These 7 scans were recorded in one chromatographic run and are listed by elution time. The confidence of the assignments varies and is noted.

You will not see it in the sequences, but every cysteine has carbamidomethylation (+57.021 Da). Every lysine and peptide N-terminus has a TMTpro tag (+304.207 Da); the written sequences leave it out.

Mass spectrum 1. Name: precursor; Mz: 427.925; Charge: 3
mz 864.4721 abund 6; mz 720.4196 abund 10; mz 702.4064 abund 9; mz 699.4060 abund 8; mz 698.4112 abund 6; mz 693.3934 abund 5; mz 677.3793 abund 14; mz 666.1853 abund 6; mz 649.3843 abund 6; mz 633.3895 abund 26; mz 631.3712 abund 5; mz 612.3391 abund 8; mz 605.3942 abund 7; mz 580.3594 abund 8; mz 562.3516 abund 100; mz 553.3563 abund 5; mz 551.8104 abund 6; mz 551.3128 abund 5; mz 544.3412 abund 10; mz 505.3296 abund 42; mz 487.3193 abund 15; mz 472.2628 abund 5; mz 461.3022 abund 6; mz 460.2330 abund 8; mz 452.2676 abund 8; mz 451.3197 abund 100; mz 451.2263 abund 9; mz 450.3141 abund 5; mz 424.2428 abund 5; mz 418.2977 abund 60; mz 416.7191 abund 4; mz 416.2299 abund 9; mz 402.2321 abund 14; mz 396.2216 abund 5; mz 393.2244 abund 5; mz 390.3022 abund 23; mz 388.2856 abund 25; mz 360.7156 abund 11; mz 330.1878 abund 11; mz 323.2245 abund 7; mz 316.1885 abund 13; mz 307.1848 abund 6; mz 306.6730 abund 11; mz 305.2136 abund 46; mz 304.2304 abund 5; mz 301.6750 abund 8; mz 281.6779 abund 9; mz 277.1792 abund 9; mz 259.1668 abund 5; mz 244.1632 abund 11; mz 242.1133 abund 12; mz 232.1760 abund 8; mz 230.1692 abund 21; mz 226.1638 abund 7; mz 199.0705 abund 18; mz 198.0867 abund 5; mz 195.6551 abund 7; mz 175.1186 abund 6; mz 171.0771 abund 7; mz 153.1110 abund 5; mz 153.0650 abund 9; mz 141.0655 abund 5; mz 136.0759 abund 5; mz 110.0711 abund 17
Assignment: ISGAS[Dehydrated]EK (confidence 85%)
Formula: C44[13C]14H98N10[15N]4O17; Monoisotopic mass: 1280.7585 Da; Share of listed intensity explained: 62%; Measured neutral mass: 1280.753 Da; Residues whose order the peaks leave open: none
Fragment annotation: 562.35 -> b(3); 451.32 -> y(1); 418.30 -> b(1); 305.21 -> tag ion; 505.33 -> b(2); 633.39 -> b(4); 390.30 -> a(1); 199.07 -> int(S[Dehydrated]E); 487.32 -> b(2)-H2O; 316.19 -> y(3)-H2O 2+; 360.72 -> y(4) 2+; 544.34 -> b(3)-H2O; 720.42 -> y(4); 702.41 -> b(5); 281.68 -> y(2)-H2O 2+; 580.36 -> y(2); 171.08 -> int(S[Dehydrated]E-CO); 226.16 -> y(1) 2+; 605.39 -> a(4); 864.47 -> y(6); 649.38 -> y(3); 631.37 -> y(3)-H2O; 198.09 -> int(GAS[Dehydrated]); 141.07 -> int(AS[Dehydrated])

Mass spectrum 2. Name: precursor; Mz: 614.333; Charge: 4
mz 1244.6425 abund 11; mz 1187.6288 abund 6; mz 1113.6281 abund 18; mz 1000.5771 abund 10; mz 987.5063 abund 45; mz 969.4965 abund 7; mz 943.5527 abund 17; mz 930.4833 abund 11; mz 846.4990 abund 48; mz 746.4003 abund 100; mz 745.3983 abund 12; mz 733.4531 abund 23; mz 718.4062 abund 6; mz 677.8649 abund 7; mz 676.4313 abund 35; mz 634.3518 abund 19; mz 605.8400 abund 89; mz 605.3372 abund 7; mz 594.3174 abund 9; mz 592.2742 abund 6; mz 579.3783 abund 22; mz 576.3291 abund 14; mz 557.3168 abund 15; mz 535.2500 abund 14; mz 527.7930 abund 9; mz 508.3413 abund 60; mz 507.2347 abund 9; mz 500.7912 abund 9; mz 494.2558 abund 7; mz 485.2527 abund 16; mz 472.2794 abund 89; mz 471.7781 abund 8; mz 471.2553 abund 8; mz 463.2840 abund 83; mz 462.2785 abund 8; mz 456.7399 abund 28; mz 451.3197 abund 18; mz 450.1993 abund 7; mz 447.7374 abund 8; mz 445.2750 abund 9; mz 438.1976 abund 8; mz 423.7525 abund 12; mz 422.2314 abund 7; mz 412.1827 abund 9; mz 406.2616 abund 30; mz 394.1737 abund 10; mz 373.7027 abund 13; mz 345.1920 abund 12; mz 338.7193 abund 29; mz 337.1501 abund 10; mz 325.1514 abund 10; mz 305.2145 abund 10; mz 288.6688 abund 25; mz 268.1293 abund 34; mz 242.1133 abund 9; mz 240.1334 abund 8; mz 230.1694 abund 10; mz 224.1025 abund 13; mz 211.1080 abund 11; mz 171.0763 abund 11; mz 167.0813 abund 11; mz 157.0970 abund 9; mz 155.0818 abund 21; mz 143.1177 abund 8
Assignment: TGP[Oxidation]P[Oxidation]GPSGISGPP[Oxidation]GPP[Oxidation]GPAGK (confidence 75%)
Measured neutral mass: 2453.303 Da
Fragment annotation: 746.40 -> b(5); 605.84 -> y(10) 2+; 472.28 -> y(7) 2+; 463.28 -> b(2); 508.34 -> y(2); 846.50 -> y(6); 987.51 -> b(8); 676.43 -> y(4); 268.13 -> int(P[Oxidation]GP); 406.26 -> b(1); 338.72 -> y(4) 2+; 733.45 -> y(5); 579.38 -> y(3); 155.08 -> int(GP); 634.35 -> y(11) 2+; 451.32 -> y(1); 1113.63 -> y(9); 943.55 -> y(7); 557.32 -> y(9) 2+; 576.33 -> b(3); 535.25 -> int(PP[Oxidation]GPP[Oxidation]G); 224.10 -> int(GPS-H2O); 423.75 -> y(6) 2+; 1244.64 -> b(11); 930.48 -> b(7); 211.11 -> int(PP[Oxidation]); 171.08 -> int(GP[Oxidation]); 1000.58 -> y(8); 325.15 -> int(GPP[Oxidation]G); 305.21 -> tag ion; 242.11 -> int(GPS); 412.18 -> int(P[Oxidation]GPSG); 500.79 -> y(8) 2+; 445.28 -> b(2)-H2O; 438.20 -> int(P[Oxidation]GPP[Oxidation]G); 677.86 -> y(12) 2+; 969.50 -> b(8)-H2O; 718.41 -> a(5); 1187.63 -> b(10)

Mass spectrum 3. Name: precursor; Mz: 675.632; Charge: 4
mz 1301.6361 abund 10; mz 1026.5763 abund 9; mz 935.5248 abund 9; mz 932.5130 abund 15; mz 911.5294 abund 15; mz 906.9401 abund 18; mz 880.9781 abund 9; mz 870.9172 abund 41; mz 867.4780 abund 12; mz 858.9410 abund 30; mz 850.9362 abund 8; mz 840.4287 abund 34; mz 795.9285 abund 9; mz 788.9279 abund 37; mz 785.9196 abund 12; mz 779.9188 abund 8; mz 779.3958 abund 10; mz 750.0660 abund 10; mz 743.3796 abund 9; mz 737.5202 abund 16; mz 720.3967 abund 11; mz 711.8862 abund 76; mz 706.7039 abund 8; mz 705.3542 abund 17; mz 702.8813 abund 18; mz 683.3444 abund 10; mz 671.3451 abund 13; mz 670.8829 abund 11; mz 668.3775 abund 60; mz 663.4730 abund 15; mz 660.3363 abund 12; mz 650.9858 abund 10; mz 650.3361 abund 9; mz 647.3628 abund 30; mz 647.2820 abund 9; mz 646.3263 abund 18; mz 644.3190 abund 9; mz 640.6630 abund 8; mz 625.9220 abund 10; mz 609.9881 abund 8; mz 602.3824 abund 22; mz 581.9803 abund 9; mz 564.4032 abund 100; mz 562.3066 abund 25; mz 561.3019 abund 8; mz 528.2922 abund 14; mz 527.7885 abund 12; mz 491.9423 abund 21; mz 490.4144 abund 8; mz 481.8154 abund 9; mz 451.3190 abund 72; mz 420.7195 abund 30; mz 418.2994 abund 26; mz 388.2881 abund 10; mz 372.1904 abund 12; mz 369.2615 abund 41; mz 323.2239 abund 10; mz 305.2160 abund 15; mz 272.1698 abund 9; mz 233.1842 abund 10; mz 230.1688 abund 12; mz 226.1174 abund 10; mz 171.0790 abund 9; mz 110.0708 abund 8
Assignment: KPQEEDSPGPSTSSVLK as its M+1 isotope (confidence 99%)
Formula: C99[13C]21H199N23[15N]6O39; Monoisotopic mass: 2697.5007 Da; Share of listed intensity explained: 43%; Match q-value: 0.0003; Protein: Selenoprotein S (SELENOS, Q9BQE4); Measured neutral mass: 2698.499 Da (M+1 peak); Residues whose order the peaks leave open: P2-Q3, E4-D6, P8-G9, P10-S11, T12-S14
Fragment annotation: 564.40 -> y(2); 711.89 -> b(7) 2+; 451.32 -> y(1); 668.38 -> b(6) 2+; 369.26 -> b(1) 2+; 788.93 -> b(9) 2+; 702.88 -> b(7)-H2O 2+; 737.52 -> b(1); 663.47 -> y(3); 305.22 -> tag ion; 670.88 -> precursor-H2O 4+; 226.12 -> int(PQ); 880.98 -> b(11) 2+; 795.93 -> y(13)-NH3 2+; 481.82 -> b(3) 2+; 779.92 -> b(9)-H2O 2+

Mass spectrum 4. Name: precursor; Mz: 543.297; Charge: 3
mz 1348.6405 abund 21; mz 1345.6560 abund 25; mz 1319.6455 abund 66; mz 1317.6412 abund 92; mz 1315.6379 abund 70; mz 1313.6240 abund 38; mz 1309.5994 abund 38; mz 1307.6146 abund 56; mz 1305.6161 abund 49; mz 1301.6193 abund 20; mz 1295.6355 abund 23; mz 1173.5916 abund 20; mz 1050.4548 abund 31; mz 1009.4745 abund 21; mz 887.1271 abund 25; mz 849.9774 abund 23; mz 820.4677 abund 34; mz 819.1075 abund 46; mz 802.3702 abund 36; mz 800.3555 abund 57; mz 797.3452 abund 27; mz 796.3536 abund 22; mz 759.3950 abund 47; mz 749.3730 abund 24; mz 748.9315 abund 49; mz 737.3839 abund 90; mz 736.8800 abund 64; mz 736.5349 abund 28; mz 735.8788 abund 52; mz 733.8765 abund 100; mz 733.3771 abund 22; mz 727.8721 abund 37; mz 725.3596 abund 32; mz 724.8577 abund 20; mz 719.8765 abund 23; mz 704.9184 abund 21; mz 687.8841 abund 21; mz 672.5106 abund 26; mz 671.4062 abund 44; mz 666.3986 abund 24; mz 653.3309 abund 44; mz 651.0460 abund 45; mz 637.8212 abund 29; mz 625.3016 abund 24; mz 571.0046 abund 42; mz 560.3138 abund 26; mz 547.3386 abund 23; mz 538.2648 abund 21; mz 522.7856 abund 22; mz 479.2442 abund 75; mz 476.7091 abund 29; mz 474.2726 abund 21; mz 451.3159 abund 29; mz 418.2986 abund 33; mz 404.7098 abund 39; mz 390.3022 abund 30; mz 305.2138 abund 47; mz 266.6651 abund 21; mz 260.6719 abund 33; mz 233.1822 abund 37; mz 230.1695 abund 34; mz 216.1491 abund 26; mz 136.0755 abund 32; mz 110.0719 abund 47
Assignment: ILSSDDYGK + a sodium ion in place of a proton (+21.982 Da) (site open) (confidence 35%)
Measured neutral mass: 1626.869 Da
Fragment annotation: 305.21 -> tag ion; 671.41 -> y(3); 404.71 -> y(4) 2+; 820.47 -> b(5); 418.30 -> b(1); 136.08 -> Y immonium; 390.30 -> a(1); 451.32 -> y(1)

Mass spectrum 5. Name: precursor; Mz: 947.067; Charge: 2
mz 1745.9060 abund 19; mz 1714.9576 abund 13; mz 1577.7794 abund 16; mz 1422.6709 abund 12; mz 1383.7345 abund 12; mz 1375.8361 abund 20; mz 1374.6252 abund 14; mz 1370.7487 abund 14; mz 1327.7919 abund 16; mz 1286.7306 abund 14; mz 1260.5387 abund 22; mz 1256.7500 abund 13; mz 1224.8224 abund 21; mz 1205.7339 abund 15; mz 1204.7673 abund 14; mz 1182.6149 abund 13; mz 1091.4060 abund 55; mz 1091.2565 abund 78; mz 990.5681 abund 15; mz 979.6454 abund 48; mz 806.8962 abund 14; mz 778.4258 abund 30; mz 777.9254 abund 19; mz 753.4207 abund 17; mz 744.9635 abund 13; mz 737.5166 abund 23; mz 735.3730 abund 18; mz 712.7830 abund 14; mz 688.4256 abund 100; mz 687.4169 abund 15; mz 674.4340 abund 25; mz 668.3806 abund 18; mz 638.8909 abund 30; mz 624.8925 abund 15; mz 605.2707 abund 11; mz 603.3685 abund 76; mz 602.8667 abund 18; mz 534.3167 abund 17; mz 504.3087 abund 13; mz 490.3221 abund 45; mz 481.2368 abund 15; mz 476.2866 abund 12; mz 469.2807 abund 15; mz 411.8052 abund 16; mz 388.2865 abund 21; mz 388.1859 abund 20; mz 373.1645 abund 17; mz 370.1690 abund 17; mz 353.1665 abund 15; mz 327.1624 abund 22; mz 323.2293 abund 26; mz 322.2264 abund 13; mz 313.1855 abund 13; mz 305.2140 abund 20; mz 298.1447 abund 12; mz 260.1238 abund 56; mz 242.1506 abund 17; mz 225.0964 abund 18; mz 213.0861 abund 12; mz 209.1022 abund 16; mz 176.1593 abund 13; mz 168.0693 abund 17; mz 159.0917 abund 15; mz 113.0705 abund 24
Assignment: KIEPEAVLQ[Deamidated]TR (confidence 70%); or KIEPEAVLQTR as its M+1 isotope (confidence 20%)
Protein: Band 4.1-like protein 1 (EPB41L1, Q9H4G0); Measured neutral mass: 1892.119 Da
Fragment annotation under the best match: 688.43 -> b(7) 2+; 603.37 -> b(5) 2+; 979.65 -> b(3); 638.89 -> b(6) 2+; 737.52 -> b(1); 305.21 -> tag ion; 388.19 -> y(3)-NH3; 1375.84 -> b(7); 1205.73 -> b(5); 744.96 -> b(8) 2+

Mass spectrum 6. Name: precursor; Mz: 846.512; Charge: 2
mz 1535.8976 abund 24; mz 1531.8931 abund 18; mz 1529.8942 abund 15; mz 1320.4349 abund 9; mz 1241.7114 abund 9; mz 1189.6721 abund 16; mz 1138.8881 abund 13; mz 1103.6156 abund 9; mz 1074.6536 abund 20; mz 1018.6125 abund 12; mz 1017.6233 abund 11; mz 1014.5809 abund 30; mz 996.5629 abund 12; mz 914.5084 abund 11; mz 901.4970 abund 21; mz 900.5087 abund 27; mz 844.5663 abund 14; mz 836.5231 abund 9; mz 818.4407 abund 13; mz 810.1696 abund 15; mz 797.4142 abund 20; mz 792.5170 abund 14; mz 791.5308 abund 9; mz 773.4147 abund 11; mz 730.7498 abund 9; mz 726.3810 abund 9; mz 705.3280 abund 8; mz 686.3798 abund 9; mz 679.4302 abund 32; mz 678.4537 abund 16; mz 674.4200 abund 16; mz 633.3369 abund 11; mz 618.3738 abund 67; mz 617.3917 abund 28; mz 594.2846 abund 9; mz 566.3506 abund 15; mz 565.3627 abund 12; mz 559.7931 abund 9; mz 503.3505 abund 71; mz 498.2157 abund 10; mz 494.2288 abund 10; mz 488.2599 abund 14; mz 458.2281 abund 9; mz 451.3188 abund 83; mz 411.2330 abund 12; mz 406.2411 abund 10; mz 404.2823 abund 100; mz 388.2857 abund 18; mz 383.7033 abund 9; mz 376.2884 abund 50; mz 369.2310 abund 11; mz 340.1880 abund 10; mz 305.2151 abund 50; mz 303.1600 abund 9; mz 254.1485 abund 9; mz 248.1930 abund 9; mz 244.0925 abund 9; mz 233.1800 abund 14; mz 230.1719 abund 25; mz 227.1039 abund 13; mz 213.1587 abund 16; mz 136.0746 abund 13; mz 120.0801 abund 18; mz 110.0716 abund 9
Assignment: VVN[Deamidated]GPEILNK (confidence 85%)
Formula: C64[13C]14H132N14[15N]4O22; Monoisotopic mass: 1691.0115 Da; Share of listed intensity explained: 49%; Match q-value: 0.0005; Protein: Vesicle-fusing ATPase (NSF, P46459); Measured neutral mass: 1691.009 Da; Residues whose order the peaks leave open: P5-E6
Fragment annotation: 404.28 -> b(1); 451.32 -> y(1); 503.35 -> b(2); 618.37 -> b(3); 376.29 -> a(1); 305.22 -> tag ion; 1014.58 -> b(7); 901.50 -> b(6); 1074.65 -> y(7); 678.45 -> y(3); 1189.67 -> y(8); 227.10 -> int(PE); 565.36 -> y(2); 996.56 -> b(7)-H2O; 1017.62 -> y(6); 340.19 -> int(PEI); 791.53 -> y(4); 1241.71 -> b(9)

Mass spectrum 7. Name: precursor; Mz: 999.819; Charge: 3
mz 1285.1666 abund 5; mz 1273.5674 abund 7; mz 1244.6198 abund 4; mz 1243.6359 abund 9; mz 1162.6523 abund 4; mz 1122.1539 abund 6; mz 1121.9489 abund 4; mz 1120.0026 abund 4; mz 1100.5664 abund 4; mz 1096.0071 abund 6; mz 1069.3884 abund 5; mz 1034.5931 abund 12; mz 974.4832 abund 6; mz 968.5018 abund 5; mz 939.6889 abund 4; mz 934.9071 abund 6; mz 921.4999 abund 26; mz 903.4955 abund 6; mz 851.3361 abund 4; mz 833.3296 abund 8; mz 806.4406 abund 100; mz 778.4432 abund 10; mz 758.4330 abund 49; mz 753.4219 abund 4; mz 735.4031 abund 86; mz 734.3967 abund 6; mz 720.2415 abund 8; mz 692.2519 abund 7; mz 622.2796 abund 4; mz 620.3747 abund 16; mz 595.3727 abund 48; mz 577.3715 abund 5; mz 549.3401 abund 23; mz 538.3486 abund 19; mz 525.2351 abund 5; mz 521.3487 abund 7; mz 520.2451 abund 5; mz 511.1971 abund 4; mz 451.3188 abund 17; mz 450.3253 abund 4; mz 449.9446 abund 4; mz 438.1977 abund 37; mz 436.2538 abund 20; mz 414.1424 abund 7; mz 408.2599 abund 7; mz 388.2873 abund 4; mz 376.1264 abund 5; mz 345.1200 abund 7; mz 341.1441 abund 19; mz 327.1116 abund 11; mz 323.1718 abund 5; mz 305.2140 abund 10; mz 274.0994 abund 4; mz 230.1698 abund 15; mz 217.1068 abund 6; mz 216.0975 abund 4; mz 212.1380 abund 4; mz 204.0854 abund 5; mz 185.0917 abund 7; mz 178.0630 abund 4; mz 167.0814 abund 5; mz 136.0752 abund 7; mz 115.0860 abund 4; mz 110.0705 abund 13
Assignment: MLADAPPQDPSCCSGALYYGSK as its M+1 isotope (confidence 99%)
Formula: C117[13C]14H204N28[15N]4O41S3; Monoisotopic mass: 2995.4375 Da; Share of listed intensity explained: 76%; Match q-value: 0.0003; Protein: Inter-alpha-trypsin inhibitor heavy chain H2 (ITIH2, P19823); Measured neutral mass: 2996.435 Da (M+1 peak); Residues whose order the peaks leave open: P7-D9, P10-S14, G15-A16
Fragment annotation: 806.44 -> b(5); 735.40 -> b(4); 758.43 -> y(4); 595.37 -> y(3); 438.20 -> int(PPQD); 921.50 -> y(5); 549.34 -> b(2); 436.25 -> b(1); 538.35 -> y(2); 341.14 -> int(PQD); 451.32 -> y(1); 620.37 -> b(3); 1034.59 -> y(6); 327.11 -> int(PSC-H2O); 305.21 -> tag ion; 778.44 -> a(5); 1243.64 -> b(9); 345.12 -> int(PSC); 408.26 -> a(1); 185.09 -> int(PS); 136.08 -> Y immonium; 521.35 -> a(2); 903.50 -> b(6); 1096.01 -> y(17) 2+; 376.13 -> int(CSGA); 167.08 -> int(PS-H2O); 323.17 -> int(PPQ); 577.37 -> y(3)-H2O; 622.28 -> int(PPQDPS); 1162.65 -> y(8); 216.10 -> int(SGA)

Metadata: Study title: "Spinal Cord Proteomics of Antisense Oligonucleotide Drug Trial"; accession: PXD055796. organism=Homo sapiens. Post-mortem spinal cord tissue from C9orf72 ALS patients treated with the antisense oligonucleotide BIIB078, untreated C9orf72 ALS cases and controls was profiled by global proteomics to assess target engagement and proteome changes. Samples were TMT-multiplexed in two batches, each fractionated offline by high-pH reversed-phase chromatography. Sample conditions: run type: fraction series; material: spinal cord tissue; extract: high-pH reversed-phase peptide fraction; fraction: 86. Digestion of the proteins employed trypsin. Acquisition: HCD on Orbitrap Astral.